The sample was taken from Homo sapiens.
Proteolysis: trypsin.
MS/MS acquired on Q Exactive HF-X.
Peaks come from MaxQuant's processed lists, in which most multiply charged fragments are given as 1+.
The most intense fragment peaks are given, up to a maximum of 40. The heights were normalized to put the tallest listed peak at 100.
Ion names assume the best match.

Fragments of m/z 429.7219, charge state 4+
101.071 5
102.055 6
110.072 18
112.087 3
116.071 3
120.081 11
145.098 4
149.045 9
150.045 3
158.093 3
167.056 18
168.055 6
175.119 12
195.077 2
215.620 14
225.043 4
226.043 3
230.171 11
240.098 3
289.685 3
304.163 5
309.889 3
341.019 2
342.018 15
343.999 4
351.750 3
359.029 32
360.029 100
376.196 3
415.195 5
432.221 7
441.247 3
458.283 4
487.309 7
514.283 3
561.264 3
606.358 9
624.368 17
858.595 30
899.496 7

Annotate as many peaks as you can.
| m/z | ion |
|---|---|
| 175.119 | y1 |
| 304.163 | y2 |
| 432.221 | y3 |
| 561.264 | y4 |
| 487.309 | b2 |
| 624.368 | b3 |
| 899.496 | b5 |
| 514.283 | b6(2+) |
| 158.093 | y1-17 |
| 415.195 | y3-17 |
| 606.358 | b3-18 |
| 441.247 | b5-18(2+) |
| 102.055 | a1 |
| 101.071 | Q immonium |
| 110.072 | H immonium |
| 112.087 | R-17 immonium |
| 120.081 | F immonium |
| 230.171 | whole tag |

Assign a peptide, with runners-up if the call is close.
EK(+229.16)HFQQQEQER (confidence 0.99)

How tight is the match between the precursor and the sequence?
The computed m/z is 429.7220; the error is therefore -0.3 ppm.

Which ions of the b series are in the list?
b2, b3, b5 and b6.

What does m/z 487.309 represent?
m/z 487.309 corresponds to b2, i.e. the first 2 residues (EK), charge 1+.